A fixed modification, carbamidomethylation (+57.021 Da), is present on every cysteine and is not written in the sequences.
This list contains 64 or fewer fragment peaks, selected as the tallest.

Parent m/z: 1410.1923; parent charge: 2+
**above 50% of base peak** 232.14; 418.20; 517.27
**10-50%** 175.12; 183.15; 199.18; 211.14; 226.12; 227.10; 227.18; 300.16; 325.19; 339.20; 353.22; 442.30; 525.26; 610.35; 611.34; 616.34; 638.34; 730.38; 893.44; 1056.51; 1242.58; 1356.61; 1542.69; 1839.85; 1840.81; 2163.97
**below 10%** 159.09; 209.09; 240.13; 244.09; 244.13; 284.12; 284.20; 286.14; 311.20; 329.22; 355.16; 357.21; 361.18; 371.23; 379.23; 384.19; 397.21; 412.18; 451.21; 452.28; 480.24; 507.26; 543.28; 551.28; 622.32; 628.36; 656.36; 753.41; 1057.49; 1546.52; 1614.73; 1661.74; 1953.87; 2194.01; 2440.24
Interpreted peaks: [(175.12, "y1 +R"), (232.14, "y2 +G"), (361.18, "y3 +E"), (418.20, "y4 +G"), (517.27, "y5 +V"), (616.34, "y6 +V"), (730.38, "y7 +N"), (893.44, "y8 +Y"), (1056.51, "y9 +Y"), (1242.58, "y10 +W"), (1839.85, "y15"), (1953.87, "y16 +N"), (227.18, "b2 +LL"), (284.20, "b3 +G"), (371.23, "b4 +S"), (656.36, "b7 +VGE"), (753.41, "b8 +P"), (353.22, "b4-H2O"), (452.28, "b5-H2O"), (638.34, "b7-H2O"), (199.18, "a2"), (628.36, "a7"), (183.15, "internal-PI-CO"), (209.09, "internal-EP-H2O"), (211.14, "internal-PI"), (226.12, "internal-GSV-H2O"), (227.10, "internal-EP"), (244.09, "internal-GEG"), (244.13, "internal-GSV"), (284.12, "internal-GEP"), (286.14, "internal-VGE"), (325.19, "internal-PIN"), (357.21, "internal-LGSV"), (397.21, "internal-GEPI"), (412.18, "internal-NPEA"), (551.28, "internal-PINPE"), (622.32, "internal-PINPEA"), (159.09, "immonium W")]
First choice: LLGSVGEPINPEAWNWYYNVVGEGR, 0.99
Modified residues: none
Chemical formula: C130H187N33O38
Calculated mass: 2818.3715 Da
Error: -0.5 ppm
Intensity explained: 73%
Neutral mass: 2818.370 Da
Order not fixed by the main ion series: V5-E7, P11-N15

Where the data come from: The proteins had been digested by trypsin. What were the spectra measured on? Q Exactive. The peak lists were processed by MaxQuant, which moves fragments of known charge to their 1+ m/z.